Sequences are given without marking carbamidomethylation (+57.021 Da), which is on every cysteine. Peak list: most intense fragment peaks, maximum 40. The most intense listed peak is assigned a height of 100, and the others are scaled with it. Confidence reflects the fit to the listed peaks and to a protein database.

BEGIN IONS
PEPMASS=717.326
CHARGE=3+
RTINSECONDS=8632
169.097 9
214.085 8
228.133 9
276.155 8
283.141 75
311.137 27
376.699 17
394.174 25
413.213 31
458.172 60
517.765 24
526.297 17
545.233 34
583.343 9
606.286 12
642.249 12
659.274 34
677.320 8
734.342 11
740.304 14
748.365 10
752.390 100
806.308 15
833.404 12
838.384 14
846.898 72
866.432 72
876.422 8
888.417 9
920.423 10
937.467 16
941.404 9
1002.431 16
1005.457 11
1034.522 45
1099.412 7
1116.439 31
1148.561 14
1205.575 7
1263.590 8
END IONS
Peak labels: PA internal 169.097, a2 283.141, b2 311.137, y6++ 376.699, b3-CH4SO 394.174, b3 458.172, y9++ 517.765, PGQFD internal 545.233, PGQFDN internal 659.274, b6 740.304, y15-NH3++ 838.384, y15++ 846.898, y7 866.432, y16-CH4SO++ 888.417, y16++ 920.423, y8 937.467, b17++ 1002.431, y9 1034.522, b9-NH3 1099.412, b9 1116.439, y10 1148.561, y11 1263.590
Sequences that fit:
  YFM[+15.9949]PGQFDNPANPE[-18.0106]IHFK [0.35]
Precursor neutral mass: 2148.956 Da

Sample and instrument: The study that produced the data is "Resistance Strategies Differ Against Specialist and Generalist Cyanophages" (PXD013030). Sample conditions: organism: Synechococcus; treatment: cyanophage infection. enzyme=trypsin. MS/MS on Q Exactive, fragmentation by HCD.